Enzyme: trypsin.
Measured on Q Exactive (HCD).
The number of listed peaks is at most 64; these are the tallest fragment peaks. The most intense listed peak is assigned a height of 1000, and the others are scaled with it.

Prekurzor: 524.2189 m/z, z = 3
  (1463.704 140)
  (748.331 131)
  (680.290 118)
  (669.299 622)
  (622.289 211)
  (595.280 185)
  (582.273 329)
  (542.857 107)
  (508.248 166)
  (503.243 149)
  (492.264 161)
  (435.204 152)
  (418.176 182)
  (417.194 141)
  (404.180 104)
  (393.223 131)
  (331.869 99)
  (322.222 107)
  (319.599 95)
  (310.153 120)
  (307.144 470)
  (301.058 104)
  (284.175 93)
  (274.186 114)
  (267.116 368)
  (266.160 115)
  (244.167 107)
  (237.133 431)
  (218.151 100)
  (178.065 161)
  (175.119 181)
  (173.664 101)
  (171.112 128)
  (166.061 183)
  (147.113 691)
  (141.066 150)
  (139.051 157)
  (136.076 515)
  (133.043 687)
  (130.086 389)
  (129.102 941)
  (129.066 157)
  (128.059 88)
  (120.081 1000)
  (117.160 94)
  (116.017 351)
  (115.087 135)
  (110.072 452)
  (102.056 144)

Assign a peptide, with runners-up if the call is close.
{"VHGVDSC[Carbamidomethyl]M[Oxidation]SFQC[Carbamidomethyl]K": 0.99}

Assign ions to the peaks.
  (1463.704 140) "unassigned"
  (748.331 131) "unassigned"
  (680.290 118) "unassigned"
  (669.299 622) "y5"
  (622.289 211) "unassigned"
  (595.280 185) "b6"
  (582.273 329) "y4"
  (542.857 107) "unassigned"
  (508.248 166) "b5"
  (503.243 149) "unassigned"
  (492.264 161) "unassigned"
  (435.204 152) "y3"
  (418.176 182) "y3-NH3"
  (417.194 141) "unassigned"
  (404.180 104) "unassigned"
  (393.223 131) "b4"
  (331.869 99) "unassigned"
  (322.222 107) "unassigned"
  (319.599 95) "unassigned"
  (310.153 120) "unassigned"
  (307.144 470) "y2"
  (301.058 104) "unassigned"
  (284.175 93) "unassigned"
  (274.186 114) "unassigned"
  (267.116 368) "unassigned"
  (266.160 115) "a3"
  (244.167 107) "unassigned"
  (237.133 431) "b2"
  (218.151 100) "unassigned"
  (178.065 161) "unassigned"
  (175.119 181) "unassigned"
  (173.664 101) "unassigned"
  (171.112 128) "unassigned"
  (166.061 183) "unassigned"
  (147.113 691) "y1"
  (141.066 150) "unassigned"
  (139.051 157) "unassigned"
  (136.076 515) "unassigned"
  (133.043 687) "immonium C(cam)"
  (130.086 389) "y1-NH3"
  (129.102 941) "y1-H2O"
  (129.066 157) "unassigned"
  (128.059 88) "unassigned"
  (120.081 1000) "immonium F"
  (117.160 94) "unassigned"
  (116.017 351) "unassigned"
  (115.087 135) "unassigned"
  (110.072 452) "immonium H"
  (102.056 144) "unassigned"

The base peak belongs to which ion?
m/z 120.081 is assigned as immonium F, that is, the immonium ion of phenylalanine.